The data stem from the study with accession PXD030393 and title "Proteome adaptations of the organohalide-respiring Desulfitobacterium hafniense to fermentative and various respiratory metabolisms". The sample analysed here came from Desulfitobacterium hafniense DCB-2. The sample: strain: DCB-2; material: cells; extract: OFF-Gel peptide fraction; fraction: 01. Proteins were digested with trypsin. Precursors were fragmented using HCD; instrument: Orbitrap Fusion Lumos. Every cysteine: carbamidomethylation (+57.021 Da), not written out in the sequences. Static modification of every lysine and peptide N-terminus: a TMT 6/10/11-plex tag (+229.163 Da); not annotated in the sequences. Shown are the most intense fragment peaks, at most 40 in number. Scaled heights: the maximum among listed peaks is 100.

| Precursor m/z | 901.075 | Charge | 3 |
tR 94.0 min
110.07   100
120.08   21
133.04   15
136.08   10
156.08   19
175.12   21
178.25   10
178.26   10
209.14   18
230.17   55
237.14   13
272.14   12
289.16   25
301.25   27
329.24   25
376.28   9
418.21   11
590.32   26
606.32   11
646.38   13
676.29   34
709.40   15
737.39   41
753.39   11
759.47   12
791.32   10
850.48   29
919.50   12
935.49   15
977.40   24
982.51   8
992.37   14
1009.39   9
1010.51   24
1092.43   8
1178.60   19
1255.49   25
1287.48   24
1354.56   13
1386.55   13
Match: VCTFICPAHVYDW(diox)DEEENR
Certainty: 40%
Measured neutral mass: 2700.203 Da
Ions assigned: H immonium at 110.07, whole tag at 230.17, b4+ at 737.39, y5+ at 676.29, b5+ at 850.48, a1+ at 301.25, b3+ at 590.32, y2+ at 289.16, b1+ at 329.24, b6+ at 1010.51, y9+ at 1287.48, F immonium at 120.08, y1+ at 175.12, b8+ at 1178.60, internal HV-CO at 209.14, a4+ at 709.40, C(cam) immonium at 133.04, y7-NH3+ at 992.37, internal HV at 237.14, y10+ at 1386.55, y2-NH3+ at 272.14, y3+ at 418.21, Y immonium at 136.08, y6+ at 791.32, y7+ at 1009.39, a6+ at 982.51